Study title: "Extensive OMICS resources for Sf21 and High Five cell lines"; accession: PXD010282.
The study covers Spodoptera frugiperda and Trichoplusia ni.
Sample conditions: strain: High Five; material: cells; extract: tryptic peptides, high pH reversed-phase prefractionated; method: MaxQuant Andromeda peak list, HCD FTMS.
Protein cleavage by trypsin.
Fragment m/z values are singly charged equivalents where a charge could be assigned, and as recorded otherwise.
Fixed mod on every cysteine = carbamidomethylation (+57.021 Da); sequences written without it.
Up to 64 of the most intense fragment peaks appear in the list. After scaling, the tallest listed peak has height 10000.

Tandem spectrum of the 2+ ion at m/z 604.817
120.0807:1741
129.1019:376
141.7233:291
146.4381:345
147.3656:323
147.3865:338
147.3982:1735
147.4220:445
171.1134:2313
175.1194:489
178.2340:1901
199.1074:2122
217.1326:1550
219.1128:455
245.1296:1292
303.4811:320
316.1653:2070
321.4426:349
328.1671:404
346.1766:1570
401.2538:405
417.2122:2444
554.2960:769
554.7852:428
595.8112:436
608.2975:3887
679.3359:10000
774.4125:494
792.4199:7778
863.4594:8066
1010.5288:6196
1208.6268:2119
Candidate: TPFALATSSSAR
Certainty: 99%
Modified residues: none
Chemical formula: C52H85N15O18
Intensity explained: 89%
Bonds covered: 7 of 11
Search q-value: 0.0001
Fragment matches:
- y7, 679.3359
- y9, 863.4594
- y8, 792.4199
- y10, 1010.5288
- y6, 608.2975
- b4, 417.2122
- a2, 171.1134
- b2, 199.1074
- parent, 1208.6268
- y3-NH3, 316.1653
- immonium F, 120.0807
- b3, 346.1766
- internal PF-CO, 217.1326
- internal PF, 245.1296
- y11++, 554.2960
- y8-H2O, 774.4125
- y1, 175.1194
- internal FA, 219.1128
- parent-H2O++, 595.8112
- b3-H2O, 328.1671